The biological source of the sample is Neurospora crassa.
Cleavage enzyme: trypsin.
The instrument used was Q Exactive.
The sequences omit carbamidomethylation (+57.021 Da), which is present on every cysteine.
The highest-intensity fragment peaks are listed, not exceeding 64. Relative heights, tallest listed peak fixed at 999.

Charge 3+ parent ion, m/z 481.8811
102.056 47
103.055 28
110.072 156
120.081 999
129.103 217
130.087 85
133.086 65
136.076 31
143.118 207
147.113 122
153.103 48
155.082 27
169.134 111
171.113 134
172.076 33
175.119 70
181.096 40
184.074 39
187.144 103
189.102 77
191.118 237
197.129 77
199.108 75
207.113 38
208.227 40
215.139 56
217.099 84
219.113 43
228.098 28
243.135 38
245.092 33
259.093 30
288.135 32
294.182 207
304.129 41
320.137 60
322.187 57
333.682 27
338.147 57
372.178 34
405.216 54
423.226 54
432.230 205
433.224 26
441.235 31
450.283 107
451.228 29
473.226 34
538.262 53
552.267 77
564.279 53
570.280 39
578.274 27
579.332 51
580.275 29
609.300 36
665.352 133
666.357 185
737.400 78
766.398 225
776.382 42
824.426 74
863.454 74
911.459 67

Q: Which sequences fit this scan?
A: AFS(ph)FSSASEFRK
P(correct): 98%
Next best: none

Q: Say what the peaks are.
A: 102.056: immonium E | 120.081: immonium F | 129.103: y1-H2O | 130.087: y1-NH3 | 147.113: y1 | 191.118: a2 | 219.113: b2 | 288.135: b3-H3PO4 | 333.682: y5^2+ | 450.283: y3 | 564.279: y10-H3PO4^2+ | 666.357: y5 | 737.400: y6 | 824.426: y7 | 911.459: y8

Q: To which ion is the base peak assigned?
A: The peak at m/z 120.081 comes from immonium F, that is, the immonium ion of phenylalanine.

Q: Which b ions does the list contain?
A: b2.

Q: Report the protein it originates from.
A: Protein BNI4 (NCU00064, Q7RX86), residues 454 to 465.

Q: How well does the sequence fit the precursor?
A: The computed m/z is 481.8817; the error is therefore -1.2 ppm.